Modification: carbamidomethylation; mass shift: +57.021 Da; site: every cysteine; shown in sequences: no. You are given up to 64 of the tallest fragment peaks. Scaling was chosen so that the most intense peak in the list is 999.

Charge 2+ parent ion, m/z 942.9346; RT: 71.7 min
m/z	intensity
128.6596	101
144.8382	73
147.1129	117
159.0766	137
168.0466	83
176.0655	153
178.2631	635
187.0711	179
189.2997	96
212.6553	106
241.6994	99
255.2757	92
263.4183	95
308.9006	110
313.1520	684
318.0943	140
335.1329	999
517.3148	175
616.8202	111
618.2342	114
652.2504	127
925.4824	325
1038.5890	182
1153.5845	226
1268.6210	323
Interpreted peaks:
  147.1129 y1
  159.0766 a2
  187.0711 b2
  318.0943 int SDD
  517.3148 y4
  925.4824 y7
  1038.5890 y8
  1153.5845 y9
  1268.6210 y10
First choice: DASDDLDDLNFFNQKK
Confidence: fairly confident
Mods: none
Chemical formula: C81H121N21O31
Monoisotopic mass: 1883.8537 Da
Precursor mass error: +0.5 ppm
Explained intensity: 33%
Bond coverage: 7 of 15
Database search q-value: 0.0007
Protein: Eukaryotic translation initiation factor 2 subunit 2 (Eif2s2, Q99L45)
Residues: 65-80

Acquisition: Sampled organism(s): Mus musculus. Experimental condition: material: liver; time: adult; extract: 80S ribosome (monosome) proteins. The protease used was trypsin. Data were collected with HCD fragmentation on Orbitrap Fusion Lumos.